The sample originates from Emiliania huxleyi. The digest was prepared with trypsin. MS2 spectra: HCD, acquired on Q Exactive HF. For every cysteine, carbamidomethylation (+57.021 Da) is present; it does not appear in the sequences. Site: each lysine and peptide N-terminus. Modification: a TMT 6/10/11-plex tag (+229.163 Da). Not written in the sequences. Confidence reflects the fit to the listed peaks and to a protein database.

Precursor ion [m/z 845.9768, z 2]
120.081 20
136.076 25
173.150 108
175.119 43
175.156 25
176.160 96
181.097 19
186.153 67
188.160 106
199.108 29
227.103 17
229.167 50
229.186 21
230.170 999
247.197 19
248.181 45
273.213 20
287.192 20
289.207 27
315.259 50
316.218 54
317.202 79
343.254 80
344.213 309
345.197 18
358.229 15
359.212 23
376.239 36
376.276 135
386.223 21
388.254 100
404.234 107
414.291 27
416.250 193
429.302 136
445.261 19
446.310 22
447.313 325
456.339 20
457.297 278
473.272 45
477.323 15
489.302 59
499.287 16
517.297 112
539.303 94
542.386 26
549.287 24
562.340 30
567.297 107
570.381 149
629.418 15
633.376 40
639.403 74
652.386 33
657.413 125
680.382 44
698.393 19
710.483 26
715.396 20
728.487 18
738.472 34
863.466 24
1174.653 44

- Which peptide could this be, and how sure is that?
  WTPTLTEADAK, 99%

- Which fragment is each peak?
  230.170 = whole tag | 376.276 = y1+ | 388.254 = a1+ | 416.250 = b1+ | 429.302 = y2-H2O+ | 447.313 = y2+ | 489.302 = a2+ | 499.287 = b2-H2O+ | 517.297 = b2+ | 539.303 = y8++ | 562.340 = y3+ | 633.376 = y4+ | 715.396 = b4+ | 863.466 = y6+ | 1174.653 = y9+

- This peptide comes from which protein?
  Proteasome subunit beta (EMIHUDRAFT_218298, R1BDC0), residues 189 to 199.

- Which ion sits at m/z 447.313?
  The ion y2+ gives the peak at m/z 447.313; it corresponds to the last 2 residues (AK), charge 1+.

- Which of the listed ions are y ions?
  y1, y2, y3, y4, y6, y8 and y9.

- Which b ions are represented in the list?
  b1, b2 and b4.